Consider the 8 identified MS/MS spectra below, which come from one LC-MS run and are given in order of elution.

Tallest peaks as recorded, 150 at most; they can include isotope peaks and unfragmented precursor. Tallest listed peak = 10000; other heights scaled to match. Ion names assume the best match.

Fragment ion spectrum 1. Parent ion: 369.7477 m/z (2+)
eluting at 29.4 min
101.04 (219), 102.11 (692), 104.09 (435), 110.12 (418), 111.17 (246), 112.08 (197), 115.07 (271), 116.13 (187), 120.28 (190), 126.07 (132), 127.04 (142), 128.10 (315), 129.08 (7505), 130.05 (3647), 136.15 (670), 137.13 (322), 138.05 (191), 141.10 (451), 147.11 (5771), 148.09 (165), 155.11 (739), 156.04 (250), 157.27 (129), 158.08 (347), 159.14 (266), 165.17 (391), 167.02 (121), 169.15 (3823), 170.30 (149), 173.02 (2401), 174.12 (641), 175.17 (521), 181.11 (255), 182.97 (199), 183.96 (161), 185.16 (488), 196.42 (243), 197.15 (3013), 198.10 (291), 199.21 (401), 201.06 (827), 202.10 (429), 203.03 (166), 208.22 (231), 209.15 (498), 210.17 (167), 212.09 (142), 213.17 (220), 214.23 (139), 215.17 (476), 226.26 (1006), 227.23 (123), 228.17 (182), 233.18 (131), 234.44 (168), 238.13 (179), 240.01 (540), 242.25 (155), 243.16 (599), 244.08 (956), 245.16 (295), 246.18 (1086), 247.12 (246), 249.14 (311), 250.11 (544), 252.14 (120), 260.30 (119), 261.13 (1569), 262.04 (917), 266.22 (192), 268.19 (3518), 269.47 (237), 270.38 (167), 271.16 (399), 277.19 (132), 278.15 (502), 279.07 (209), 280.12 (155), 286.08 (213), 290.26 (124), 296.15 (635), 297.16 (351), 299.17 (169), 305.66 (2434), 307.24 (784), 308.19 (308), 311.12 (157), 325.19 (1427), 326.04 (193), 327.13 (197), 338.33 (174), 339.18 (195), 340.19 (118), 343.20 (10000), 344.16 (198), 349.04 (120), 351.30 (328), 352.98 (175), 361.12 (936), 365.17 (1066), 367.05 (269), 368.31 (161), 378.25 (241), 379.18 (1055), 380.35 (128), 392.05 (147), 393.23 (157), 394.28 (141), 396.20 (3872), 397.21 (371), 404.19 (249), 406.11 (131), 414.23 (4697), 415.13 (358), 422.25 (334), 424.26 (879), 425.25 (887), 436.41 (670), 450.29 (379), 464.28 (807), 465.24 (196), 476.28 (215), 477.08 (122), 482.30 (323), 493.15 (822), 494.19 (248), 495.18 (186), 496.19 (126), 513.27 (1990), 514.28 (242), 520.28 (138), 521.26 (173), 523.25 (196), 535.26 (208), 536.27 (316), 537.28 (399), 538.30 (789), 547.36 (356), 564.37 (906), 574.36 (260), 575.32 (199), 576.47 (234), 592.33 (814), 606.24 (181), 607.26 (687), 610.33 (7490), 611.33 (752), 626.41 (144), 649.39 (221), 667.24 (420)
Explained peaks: 101.04 a1, 129.08 y1-18, 147.11 y1, 209.15 b2-17, 226.26 b2, 246.18 y2, 305.66 y6^2, 307.24 b3-18, 325.19 b3, 343.20 y3, 378.25 b4-18, 379.18 b4-17, 380.35 b4-17+i, 396.20 b4, 414.23 y4, 415.13 y4+i, 476.28 b5-17, 493.15 b5, 494.19 b5+i, 513.27 y5, 514.28 y5+i, 564.37 a6, 574.36 b6-18, 592.33 b6, 610.33 y6, 611.33 y6+i
What it could be:
  KPVAPVK (prob. 99%)
Error: +1.2 ppm
Share of listed intensity explained: 50%
Bond coverage: 6 of 6
Stretches of unproven order: none

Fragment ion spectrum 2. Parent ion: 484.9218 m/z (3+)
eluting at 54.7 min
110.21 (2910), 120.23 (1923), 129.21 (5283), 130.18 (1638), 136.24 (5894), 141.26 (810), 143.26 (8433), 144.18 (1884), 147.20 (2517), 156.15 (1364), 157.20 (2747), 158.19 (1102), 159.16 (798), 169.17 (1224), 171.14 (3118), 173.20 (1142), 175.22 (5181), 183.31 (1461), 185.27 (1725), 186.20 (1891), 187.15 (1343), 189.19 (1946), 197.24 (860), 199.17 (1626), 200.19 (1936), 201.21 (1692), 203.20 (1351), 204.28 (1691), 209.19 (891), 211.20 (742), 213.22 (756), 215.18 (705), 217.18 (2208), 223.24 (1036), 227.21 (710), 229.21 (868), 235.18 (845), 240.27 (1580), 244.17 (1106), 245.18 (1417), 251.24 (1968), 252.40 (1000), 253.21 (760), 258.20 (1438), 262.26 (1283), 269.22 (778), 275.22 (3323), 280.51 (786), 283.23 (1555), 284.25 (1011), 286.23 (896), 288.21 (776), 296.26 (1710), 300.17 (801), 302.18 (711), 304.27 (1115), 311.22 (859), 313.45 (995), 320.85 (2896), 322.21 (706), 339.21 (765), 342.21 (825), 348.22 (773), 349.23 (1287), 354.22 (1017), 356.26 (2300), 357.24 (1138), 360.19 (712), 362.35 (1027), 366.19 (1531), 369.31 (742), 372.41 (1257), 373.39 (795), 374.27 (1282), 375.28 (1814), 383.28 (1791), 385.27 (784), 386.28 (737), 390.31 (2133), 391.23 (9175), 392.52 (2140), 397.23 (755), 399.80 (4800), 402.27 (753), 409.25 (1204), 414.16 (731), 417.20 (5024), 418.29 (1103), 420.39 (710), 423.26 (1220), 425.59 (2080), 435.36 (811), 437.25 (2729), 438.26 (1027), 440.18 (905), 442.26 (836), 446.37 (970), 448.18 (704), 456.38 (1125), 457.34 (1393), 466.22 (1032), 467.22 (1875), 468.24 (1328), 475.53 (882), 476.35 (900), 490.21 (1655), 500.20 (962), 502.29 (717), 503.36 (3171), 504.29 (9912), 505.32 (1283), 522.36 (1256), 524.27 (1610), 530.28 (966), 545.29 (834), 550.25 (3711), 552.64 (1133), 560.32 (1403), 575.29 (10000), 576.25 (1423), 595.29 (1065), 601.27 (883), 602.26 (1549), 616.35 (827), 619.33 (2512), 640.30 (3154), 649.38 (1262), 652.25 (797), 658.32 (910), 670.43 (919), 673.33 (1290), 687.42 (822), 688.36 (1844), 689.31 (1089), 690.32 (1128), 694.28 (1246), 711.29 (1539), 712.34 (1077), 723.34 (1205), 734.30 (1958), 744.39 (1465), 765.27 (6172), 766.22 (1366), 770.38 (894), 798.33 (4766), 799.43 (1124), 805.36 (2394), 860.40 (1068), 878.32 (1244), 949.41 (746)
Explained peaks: 136.24 imm(Y), 175.22 y1, 304.27 y2, 349.23 b3, 383.28 b7^2, 391.23 y3, 402.27 y7^2, 504.29 y4, 505.32 y4+i, 575.29 y5, 640.30 b12^2, 688.36 y6, 689.31 y6+i, 765.27 b7, 766.22 b7+i, 860.40 y8 or b8-18, 949.41 b9
What it could be:
  YGKPFGDIAISER (prob. 99%)
Error: +1.9 ppm
Share of listed intensity explained: 24%
Bond coverage: 8 of 12
Stretches of unproven order: Y1-K3, P4-G6

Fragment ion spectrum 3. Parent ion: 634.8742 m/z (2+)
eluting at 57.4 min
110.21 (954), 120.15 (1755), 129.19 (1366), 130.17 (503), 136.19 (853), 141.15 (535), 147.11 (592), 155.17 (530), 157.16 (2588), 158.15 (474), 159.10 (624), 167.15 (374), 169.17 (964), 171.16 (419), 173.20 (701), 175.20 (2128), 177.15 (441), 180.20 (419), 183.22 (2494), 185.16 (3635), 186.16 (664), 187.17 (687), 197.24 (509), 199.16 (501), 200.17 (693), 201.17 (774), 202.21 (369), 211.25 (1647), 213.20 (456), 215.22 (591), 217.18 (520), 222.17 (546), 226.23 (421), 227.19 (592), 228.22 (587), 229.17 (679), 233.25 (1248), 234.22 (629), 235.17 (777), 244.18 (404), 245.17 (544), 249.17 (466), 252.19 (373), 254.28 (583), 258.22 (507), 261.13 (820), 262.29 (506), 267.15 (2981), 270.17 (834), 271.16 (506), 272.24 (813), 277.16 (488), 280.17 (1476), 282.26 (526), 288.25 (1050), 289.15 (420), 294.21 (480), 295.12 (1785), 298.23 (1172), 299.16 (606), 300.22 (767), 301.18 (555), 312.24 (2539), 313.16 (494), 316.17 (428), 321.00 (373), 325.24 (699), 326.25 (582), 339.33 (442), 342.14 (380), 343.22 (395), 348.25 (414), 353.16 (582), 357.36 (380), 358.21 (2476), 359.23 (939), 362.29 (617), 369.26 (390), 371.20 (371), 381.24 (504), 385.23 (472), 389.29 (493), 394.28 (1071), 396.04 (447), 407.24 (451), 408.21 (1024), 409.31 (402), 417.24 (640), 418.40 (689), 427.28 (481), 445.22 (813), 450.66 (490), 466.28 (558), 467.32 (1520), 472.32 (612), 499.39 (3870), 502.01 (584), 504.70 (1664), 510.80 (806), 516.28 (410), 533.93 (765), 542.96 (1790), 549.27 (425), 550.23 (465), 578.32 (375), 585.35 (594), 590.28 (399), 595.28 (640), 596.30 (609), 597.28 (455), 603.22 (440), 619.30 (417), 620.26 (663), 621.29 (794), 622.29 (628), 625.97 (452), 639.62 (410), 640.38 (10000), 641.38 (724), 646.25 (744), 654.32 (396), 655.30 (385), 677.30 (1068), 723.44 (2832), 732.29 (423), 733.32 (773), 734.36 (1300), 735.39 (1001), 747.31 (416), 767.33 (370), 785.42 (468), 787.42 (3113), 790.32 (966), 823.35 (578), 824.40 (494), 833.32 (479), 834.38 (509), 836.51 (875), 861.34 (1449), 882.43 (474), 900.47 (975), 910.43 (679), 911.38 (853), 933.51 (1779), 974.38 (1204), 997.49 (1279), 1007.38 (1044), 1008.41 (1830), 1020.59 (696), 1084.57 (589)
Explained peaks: 157.16 a2 or y1-18, 167.15 b2-18, 175.20 y1, 185.16 b2, 244.18 a3, 270.17 y2-18, 272.24 b3, 288.25 y2, 369.26 b4, 394.28 y7^2, 472.32 y4, 499.39 y9^2, 542.96 y10^2, 640.38 y6, 641.38 y6+i, 787.42 y7, 900.47 y8, 910.43 b9, 997.49 y9, 1084.57 y10
What it could be:
  LASPIM(+15.99)PAIAIR (prob. 99%)
Error: +1.3 ppm
Share of listed intensity explained: 27%
Bond coverage: 9 of 11
Stretches of unproven order: L1-A2, P7-A8

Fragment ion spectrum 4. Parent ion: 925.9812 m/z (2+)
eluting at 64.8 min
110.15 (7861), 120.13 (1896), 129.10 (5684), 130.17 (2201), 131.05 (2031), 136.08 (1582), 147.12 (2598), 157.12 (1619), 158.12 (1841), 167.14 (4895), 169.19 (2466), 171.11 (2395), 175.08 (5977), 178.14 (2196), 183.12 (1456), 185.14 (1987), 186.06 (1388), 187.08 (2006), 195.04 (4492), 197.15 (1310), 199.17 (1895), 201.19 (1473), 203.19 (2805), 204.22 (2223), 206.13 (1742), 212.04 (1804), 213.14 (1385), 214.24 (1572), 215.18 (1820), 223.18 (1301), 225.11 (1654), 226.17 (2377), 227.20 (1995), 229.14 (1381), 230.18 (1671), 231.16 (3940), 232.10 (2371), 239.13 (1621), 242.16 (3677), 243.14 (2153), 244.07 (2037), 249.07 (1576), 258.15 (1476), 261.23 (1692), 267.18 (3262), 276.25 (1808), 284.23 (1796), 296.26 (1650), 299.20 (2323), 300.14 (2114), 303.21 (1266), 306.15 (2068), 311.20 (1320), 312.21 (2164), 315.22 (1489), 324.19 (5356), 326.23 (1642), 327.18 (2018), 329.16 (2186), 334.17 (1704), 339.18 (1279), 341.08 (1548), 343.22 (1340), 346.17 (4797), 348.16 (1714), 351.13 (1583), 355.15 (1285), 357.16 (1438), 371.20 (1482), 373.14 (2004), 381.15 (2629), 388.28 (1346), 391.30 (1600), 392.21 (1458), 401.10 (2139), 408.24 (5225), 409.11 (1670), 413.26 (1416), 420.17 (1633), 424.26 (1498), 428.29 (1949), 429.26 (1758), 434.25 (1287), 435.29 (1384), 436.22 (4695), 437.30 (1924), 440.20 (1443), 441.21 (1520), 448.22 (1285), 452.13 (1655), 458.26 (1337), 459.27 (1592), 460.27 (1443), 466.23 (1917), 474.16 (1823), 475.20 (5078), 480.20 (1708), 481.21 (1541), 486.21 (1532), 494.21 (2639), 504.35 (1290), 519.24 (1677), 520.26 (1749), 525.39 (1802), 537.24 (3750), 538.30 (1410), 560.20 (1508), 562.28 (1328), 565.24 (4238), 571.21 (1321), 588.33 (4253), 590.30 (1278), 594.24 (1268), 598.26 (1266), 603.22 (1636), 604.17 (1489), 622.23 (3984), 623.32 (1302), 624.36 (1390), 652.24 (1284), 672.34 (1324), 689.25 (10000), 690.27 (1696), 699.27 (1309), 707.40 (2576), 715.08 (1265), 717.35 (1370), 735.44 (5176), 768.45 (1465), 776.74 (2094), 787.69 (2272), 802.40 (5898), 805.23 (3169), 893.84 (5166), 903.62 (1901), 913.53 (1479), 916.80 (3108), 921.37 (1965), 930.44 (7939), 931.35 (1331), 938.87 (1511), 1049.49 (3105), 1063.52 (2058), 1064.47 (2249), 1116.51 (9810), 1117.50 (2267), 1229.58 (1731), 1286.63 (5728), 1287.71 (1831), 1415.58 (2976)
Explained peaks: 110.15 imm(H), 157.12 y1-18, 175.08 y1, 225.11 b2-17, 232.10 y2, 242.16 b2, 299.20 b3, 329.16 y3-17, 346.17 y3, 408.24 a4, 436.22 b4, 437.30 b4+i, 475.20 y4, 537.24 a5, 565.24 b5, 571.21 y5-17, 588.33 y5, 594.24 a6, 622.23 b6, 623.32 b6+i, 672.34 y6-17, 689.25 y6, 690.27 y6+i, 717.35 b7-18, 735.44 b7, 802.40 y7, 805.23 y14^2, 916.80 precursor-18^2, 921.37 b8, 930.44 y8, 931.35 y8+i, 1049.49 b9, 1116.51 y9, 1117.50 y9+i, 1229.58 y10, 1286.63 y11, 1287.71 y11+i
What it could be:
  LQGHEGLWQITIENGR (prob. 99%)
Error: +2.4 ppm
Share of listed intensity explained: 39%
Bond coverage: 14 of 15
Stretches of unproven order: L1-Q2

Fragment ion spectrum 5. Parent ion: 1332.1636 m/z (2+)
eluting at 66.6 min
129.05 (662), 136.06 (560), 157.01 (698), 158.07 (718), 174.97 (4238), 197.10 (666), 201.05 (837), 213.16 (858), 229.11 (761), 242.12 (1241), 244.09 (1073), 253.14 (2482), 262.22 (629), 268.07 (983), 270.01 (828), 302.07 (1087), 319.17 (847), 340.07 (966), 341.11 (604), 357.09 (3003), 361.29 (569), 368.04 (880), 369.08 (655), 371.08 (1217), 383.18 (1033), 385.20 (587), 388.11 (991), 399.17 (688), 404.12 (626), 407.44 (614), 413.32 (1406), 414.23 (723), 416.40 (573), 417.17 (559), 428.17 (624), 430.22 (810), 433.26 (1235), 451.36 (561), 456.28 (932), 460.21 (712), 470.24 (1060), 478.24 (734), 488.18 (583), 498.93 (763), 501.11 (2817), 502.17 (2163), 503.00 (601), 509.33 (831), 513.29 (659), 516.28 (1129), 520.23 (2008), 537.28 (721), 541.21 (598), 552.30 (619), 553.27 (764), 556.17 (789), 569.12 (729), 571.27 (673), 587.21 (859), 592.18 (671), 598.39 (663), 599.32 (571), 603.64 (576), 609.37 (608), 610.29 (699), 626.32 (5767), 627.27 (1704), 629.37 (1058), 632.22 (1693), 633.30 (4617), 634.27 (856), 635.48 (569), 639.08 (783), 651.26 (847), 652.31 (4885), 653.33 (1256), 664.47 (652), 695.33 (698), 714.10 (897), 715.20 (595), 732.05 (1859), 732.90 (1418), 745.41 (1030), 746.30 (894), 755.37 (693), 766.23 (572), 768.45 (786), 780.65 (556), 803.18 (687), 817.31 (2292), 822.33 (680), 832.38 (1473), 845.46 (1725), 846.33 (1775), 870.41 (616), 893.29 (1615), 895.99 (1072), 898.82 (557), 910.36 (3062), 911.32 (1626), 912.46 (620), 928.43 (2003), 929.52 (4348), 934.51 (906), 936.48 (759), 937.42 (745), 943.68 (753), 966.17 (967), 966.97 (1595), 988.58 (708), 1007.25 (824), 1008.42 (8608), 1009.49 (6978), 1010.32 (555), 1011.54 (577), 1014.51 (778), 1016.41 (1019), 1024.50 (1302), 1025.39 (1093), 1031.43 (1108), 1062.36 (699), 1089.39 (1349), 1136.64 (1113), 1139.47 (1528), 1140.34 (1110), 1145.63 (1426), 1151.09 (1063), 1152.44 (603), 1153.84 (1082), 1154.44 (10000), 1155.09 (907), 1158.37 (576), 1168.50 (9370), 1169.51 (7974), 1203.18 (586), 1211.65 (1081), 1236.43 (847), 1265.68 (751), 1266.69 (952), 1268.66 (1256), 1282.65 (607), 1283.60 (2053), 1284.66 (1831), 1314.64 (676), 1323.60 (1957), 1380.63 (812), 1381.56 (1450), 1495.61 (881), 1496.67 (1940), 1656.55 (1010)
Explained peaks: 157.01 y1-18, 158.07 y1-17, 174.97 y1, 242.12 b2, 302.07 y3-17, 319.17 y3, 340.07 b3-17, 357.09 b3, 433.26 y4, 470.24 b4, 520.23 y5, 598.39 a5, 609.37 b5-17, 626.32 b5, 627.27 b5+i, 633.30 y6, 634.27 y6+i, 695.33 a6, 822.33 b7, 845.46 y8, 910.36 b15^2, 1008.42 b9, 1009.49 b9+i, 1014.51 y9-17, 1031.43 y9, 1136.64 b10, 1154.44 y20^2, 1168.50 y10, 1169.51 y10+i, 1211.65 y21^2, 1265.68 b11, 1283.60 y11, 1284.66 y11+i, 1380.63 b12, 1381.56 y12-17, 1495.61 b13
What it could be:
  IQDLRPVADQEDDHWLVLSNSGR (prob. 99%)
Error: +1.0 ppm
Share of listed intensity explained: 44%
Bond coverage: 17 of 22
Stretches of unproven order: I1-Q2, P6-V7, A8-D9, L16-V17, S21-G22

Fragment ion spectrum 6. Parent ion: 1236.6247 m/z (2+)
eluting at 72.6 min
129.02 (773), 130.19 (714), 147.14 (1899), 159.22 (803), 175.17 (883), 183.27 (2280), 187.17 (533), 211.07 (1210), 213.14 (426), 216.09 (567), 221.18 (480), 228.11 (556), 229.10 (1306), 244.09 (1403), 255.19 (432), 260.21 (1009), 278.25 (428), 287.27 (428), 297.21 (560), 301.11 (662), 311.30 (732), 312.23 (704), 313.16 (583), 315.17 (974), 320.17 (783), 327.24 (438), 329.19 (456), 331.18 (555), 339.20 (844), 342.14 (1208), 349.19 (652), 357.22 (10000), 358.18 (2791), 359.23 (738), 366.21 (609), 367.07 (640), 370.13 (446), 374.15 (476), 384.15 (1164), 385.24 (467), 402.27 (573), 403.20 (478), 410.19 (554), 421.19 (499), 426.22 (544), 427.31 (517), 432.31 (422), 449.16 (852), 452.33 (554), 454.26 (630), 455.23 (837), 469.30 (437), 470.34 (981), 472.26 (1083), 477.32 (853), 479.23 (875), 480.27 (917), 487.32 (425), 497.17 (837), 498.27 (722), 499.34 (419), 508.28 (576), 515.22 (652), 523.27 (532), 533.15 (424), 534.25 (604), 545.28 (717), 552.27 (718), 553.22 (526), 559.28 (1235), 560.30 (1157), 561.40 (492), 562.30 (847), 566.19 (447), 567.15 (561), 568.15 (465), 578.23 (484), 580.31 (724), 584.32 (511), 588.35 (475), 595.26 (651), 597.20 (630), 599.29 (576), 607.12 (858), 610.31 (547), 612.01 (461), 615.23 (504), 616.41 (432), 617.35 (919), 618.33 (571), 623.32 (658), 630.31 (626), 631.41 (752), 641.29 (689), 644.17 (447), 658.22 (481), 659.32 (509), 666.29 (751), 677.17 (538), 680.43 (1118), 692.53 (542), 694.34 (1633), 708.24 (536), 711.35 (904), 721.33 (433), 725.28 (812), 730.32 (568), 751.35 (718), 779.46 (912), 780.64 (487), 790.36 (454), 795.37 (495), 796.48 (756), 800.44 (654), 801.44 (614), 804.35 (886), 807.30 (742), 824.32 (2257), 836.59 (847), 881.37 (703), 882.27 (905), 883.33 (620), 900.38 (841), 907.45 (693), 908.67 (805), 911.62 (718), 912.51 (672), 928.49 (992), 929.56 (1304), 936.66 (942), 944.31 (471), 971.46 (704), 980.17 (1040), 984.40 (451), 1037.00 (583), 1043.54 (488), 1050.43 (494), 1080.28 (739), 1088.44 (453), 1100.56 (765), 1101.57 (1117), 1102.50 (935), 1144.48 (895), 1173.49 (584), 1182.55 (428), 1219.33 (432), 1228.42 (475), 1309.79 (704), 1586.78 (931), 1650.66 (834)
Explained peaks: 147.14 y1, 159.22 a2, 187.17 b2, 216.09 a3, 244.09 b3, 260.21 y2, 297.21 b4-18, 315.17 b4, 339.20 y3-18, 357.22 y3, 358.18 y3+i, 374.15 a5, 384.15 b5-18, 402.27 b5, 454.26 y4-18, 455.23 y4-17, 472.26 y4, 487.32 a6, 497.17 b6-18, 515.22 b6, 559.28 y5, 584.32 b7-18, 630.31 y6, 631.41 a8, 641.29 b8-18, 659.32 b8, 800.44 y8, 804.35 b9-18, 928.49 y9, 1043.54 y10, 1100.56 y11
What it could be:
  SVGASLSGYIAQTHGDQGLASDPIK (prob. 99%)
Error: +2.3 ppm
Share of listed intensity explained: 30%
Bond coverage: 16 of 24
Stretches of unproven order: S1-V2, S7-G8, Y9-H14, G18-L19

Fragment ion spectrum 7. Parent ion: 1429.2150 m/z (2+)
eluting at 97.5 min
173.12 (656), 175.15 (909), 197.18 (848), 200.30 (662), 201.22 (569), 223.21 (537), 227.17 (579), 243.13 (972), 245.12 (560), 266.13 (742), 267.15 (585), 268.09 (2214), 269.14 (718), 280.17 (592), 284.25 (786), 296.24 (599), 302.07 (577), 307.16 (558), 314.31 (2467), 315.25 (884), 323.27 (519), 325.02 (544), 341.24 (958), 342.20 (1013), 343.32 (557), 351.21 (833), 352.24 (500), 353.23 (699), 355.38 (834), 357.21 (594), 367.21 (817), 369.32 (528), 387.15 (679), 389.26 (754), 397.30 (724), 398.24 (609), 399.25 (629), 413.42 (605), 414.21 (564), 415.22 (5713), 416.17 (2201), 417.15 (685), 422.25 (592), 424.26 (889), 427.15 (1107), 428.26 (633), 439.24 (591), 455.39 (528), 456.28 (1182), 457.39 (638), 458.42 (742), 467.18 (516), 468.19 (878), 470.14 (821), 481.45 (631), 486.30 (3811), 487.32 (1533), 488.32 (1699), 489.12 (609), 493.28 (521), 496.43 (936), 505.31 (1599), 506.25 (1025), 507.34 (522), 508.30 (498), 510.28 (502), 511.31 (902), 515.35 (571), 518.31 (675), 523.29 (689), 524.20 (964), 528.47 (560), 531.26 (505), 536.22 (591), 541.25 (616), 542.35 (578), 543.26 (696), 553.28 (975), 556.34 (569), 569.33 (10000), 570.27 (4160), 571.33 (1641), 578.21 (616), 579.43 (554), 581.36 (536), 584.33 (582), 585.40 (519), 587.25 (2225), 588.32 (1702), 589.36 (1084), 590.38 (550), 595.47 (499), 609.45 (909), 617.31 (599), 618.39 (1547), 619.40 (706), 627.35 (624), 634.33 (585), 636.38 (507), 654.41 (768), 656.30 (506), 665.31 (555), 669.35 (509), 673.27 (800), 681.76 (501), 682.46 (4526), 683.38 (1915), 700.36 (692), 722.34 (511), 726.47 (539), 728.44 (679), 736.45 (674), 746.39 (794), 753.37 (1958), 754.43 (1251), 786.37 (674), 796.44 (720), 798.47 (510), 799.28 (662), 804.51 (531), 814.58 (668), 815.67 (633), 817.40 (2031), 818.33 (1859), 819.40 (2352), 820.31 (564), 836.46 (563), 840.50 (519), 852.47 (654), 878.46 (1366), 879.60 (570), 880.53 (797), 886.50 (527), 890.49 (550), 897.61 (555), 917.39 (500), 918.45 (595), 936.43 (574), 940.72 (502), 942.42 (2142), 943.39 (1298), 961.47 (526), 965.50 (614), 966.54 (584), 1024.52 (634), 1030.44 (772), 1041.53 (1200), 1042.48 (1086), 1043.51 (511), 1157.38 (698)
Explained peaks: 284.25 y2, 341.24 y3, 389.26 b4, 470.14 y4-18 or b5-18, 488.32 y4 or b5, 617.31 y5, 746.39 y6, 798.47 b8-18, 817.40 y7
What it could be:
  LGAM(+15.99)VTINQVIDQETAQLVAEEM(+15.99)GHK (prob. 90%)
Error: +5.5 ppm
Share of listed intensity explained: 6%
Bond coverage: 6 of 25
Stretches of unproven order: L1-M4, V5-V19, E22-M23, H25-K26

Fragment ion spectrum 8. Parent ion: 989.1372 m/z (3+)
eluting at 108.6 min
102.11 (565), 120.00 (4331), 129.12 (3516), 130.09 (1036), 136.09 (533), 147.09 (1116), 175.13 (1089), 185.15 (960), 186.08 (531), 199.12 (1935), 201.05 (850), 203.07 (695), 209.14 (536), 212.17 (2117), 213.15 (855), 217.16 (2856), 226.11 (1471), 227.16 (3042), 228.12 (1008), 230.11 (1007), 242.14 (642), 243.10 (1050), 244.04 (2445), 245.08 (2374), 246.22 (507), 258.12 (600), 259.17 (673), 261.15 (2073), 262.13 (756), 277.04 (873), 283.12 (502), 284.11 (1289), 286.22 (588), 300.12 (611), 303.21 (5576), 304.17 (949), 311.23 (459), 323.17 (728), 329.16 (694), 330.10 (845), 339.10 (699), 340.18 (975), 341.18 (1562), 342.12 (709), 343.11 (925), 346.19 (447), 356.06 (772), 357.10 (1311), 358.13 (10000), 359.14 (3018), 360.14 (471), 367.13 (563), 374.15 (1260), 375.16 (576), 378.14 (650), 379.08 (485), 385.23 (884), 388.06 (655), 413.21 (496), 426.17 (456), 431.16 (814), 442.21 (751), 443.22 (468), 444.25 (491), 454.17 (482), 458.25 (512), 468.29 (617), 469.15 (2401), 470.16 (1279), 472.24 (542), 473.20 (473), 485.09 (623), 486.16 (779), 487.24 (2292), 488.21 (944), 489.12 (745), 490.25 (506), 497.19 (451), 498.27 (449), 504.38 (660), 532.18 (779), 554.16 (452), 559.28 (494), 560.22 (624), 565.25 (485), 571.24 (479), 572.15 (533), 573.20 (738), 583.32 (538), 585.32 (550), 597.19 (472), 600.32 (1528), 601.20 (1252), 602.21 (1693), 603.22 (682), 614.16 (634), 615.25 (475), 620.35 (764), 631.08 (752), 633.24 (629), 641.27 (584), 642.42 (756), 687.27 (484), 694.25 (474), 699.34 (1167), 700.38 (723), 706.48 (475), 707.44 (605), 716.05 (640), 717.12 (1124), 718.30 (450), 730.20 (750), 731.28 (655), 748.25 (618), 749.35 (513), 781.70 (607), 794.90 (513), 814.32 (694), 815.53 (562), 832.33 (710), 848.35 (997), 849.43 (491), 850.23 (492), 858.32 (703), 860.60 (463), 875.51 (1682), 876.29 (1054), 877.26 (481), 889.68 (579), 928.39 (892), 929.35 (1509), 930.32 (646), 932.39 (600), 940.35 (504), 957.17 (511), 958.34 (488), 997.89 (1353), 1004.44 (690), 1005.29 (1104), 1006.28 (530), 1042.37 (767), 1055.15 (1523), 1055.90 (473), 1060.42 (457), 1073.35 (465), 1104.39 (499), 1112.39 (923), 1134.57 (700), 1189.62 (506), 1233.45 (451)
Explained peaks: 120.00 imm(F), 129.12 y1-18, 147.09 y1, 217.16 a2, 227.16 b2-18, 243.10 y2-18, 244.04 y2-17 or y4^2, 261.15 y2, 340.18 y3-18, 341.18 y3-17, 346.19 a3, 358.13 y3, 359.14 y3+i, 374.15 b3, 413.21 b4-18, 431.16 b4, 469.15 y4-18, 487.24 y4, 488.21 y4+i, 532.18 b5, 600.32 y5, 699.34 y6, 748.25 b7, 814.32 y7, 928.39 y8, 1005.29 b9, 1006.28 b9+i, 1104.39 b10
What it could be:
  FPEGTSEEQVDKTVDDFINDVIEPNK (prob. 99%)
Error: +0.7 ppm
Share of listed intensity explained: 36%
Bond coverage: 14 of 25
Stretches of unproven order: F1-E3, S6-E7, E8-Q9, D11-I18

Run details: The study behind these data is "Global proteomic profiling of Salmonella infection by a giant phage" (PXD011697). The origin of the sample is Salmonella phage SPN3US. Sample details: material: cells; medium: M9CA medium with glucose. Proteins were digested with trypsin. Recorded on Orbitrap Fusion Lumos. Fragment tolerance: 0.5 m/z.